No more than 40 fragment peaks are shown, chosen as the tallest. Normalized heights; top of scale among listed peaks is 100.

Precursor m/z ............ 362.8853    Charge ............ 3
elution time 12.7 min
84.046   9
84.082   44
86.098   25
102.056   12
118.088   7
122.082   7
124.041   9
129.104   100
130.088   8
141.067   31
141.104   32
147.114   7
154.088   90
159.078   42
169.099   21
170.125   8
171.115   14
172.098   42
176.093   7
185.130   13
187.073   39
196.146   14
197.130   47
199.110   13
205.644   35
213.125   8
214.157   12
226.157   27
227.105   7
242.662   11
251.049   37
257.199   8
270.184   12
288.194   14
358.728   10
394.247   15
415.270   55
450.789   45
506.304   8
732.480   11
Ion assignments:
y6 732.48
y7²⁺ 415.27
y8²⁺ 450.79
b2 187.07
y9-H2O²⁺ 506.30
a2 159.08
imm(E-H2O) 84.05
imm(K-NH3) 84.08
imm(L/I) 86.10
imm(E) 102.06
Likeliest peptide: GEAPTKRKSL
Certainty: probable, 90%
Monoisotopic mass: 1085.6193 Da | Error: +13.6 ppm | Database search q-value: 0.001 | Source protein: Proliferation marker protein Ki-67 (MKI67, P46013) | Position in protein: 530-539 | Species: Homo sapiens | Order taken from the database: G1-E2, T5-L10

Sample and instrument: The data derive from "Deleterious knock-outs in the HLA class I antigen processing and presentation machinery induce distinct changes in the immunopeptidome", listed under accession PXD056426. The material is from Homo sapiens. Sample details: strain: HAP1; material: cultured cells; extract: HLA class I immunopeptides (W6/32 immunoprecipitation). Undigested sample; no protease applied. Note that the data were acquired on Q Exactive HF with HCD fragmentation.